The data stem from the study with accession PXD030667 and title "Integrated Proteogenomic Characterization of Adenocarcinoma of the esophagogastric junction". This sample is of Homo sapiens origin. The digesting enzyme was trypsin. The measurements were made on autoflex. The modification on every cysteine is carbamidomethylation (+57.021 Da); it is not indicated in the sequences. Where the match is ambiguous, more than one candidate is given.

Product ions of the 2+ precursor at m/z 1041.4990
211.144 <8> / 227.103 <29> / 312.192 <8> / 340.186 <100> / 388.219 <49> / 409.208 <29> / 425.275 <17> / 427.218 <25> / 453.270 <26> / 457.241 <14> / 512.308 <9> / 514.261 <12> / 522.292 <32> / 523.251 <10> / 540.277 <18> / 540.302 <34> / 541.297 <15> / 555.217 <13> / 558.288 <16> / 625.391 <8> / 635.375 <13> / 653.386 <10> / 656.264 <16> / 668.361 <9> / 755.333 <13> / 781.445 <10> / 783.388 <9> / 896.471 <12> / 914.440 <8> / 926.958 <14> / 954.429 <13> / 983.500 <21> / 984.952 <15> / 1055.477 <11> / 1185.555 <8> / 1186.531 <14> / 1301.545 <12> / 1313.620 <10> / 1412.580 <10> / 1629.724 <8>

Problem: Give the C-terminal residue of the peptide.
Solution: K, lysine.

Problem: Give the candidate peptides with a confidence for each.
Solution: IPEISIQDMTAQVTS[Phospho]PSGK, probability 98%

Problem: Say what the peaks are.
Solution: 388.219 -> y4, 555.217 -> y5, 656.264 -> y6, 755.333 -> y7, 954.429 -> y9, 1055.477 -> y10, 1301.545 -> y12, 1629.724 -> y15, 984.952 -> y18 2+, 211.144 -> b2, 340.186 -> b3, 453.270 -> b4, 540.302 -> b5, 653.386 -> b6, 781.445 -> b7, 896.471 -> b8, 457.241 -> y5-H3PO4, 558.288 -> y6-H3PO4, 1412.580 -> y13-NH3, 522.292 -> b5-H2O, 635.375 -> b6-H2O, 312.192 -> a3, 425.275 -> a4, 512.308 -> a5, 625.391 -> a6, 227.103 -> int(PE), 427.218 -> int(PEIS), 668.361 -> int(PEISIQ)

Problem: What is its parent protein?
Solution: Filamin-A (FLNA, P21333), residues 2166 to 2184.